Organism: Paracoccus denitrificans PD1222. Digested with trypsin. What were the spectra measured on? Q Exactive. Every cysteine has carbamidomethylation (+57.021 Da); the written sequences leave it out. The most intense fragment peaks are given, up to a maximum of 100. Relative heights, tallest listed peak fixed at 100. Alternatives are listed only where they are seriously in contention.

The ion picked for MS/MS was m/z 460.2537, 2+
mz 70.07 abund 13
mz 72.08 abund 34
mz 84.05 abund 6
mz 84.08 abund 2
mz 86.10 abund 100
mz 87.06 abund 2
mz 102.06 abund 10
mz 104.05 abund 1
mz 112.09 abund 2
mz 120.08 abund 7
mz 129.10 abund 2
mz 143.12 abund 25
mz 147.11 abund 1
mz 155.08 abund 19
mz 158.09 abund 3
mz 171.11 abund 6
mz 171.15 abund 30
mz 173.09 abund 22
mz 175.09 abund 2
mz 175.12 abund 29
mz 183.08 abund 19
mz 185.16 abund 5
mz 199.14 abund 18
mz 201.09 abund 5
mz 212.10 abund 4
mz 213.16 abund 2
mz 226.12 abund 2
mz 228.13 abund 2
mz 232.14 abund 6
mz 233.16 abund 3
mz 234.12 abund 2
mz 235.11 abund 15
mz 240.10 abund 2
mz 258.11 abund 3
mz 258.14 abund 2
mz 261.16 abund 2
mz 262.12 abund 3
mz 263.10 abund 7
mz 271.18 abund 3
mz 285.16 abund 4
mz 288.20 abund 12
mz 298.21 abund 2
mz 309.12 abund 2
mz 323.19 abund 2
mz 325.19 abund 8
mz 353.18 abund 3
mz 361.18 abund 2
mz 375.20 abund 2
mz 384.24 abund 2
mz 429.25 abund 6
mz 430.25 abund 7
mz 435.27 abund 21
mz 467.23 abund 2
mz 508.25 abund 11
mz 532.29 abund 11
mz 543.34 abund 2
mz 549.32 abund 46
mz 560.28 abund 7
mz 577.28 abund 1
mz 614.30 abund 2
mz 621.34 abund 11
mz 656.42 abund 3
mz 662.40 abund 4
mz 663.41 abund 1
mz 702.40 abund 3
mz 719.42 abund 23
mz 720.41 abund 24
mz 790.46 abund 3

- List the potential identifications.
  {"EAGLNFIR": "confident"}

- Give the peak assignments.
  84.05 is immonium E-H2O; 86.10 is immonium L/I; 87.06 is immonium N; 102.06 is a1; 112.09 is immonium R-NH3; 120.08 is immonium F; 143.12 is int. GL-CO; 158.09 is y1-NH3; 171.11 is int. GL; 173.09 is a2; 175.12 is y1; 183.08 is b2-H2O; 201.09 is b2; 228.13 is int. LN; 233.16 is int. FI-CO; 234.12 is int. NF-CO; 240.10 is b3-H2O; 258.11 is b3; 261.16 is int. FI; 262.12 is int. NF; 271.18 is y2-NH3; 285.16 is int. GLN; 288.20 is y2; 323.19 is y5-NH3++; 353.18 is b4-H2O; 375.20 is int. LNF; 435.27 is y3; 467.23 is b5-H2O; 532.29 is y4-NH3; 549.32 is y4; 614.30 is b6-H2O; 662.40 is y5; 702.40 is y6-NH3; 719.42 is y6; 790.46 is y7
Likely interfering peptide: VVVIFEGR [z=2] - 199.14 is b2; 232.14 is y2; 298.21 is b3; 361.18 is y3; 508.25 is y4; 621.34 is y5; 720.41 is y6